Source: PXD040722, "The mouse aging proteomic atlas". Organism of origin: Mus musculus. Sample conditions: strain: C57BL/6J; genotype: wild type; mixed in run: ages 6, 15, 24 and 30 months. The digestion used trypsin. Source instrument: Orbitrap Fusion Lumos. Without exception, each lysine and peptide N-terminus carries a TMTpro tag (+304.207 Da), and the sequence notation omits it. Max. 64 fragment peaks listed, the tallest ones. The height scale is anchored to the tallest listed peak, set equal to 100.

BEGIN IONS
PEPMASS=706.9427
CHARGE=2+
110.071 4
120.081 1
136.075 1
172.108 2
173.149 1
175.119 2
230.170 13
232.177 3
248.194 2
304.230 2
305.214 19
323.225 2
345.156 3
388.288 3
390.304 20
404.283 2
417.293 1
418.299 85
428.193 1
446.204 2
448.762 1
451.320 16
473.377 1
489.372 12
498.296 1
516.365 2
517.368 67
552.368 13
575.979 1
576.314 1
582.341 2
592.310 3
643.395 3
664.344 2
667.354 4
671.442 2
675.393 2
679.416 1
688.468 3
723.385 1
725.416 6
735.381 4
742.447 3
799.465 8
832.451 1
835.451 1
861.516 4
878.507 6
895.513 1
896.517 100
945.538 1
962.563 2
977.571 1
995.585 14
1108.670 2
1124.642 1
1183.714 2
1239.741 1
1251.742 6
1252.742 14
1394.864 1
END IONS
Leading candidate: IVFSPNK - low; alternatively LVPW[+3.9949]SAK - very low
Neutral mass: 1411.871 Da
Matched peaks (first sequence):
120.081 imm. F
305.214 tag ion
390.304 a1
418.299 b1
446.204 internal-FSPN
448.762 y5²⁺
451.320 y1
489.372 a2
498.296 y6²⁺
517.368 b2
878.507 y5-H2O
896.517 y5
945.538 b6-NH3
962.563 b6
977.571 y6-H2O
995.585 y6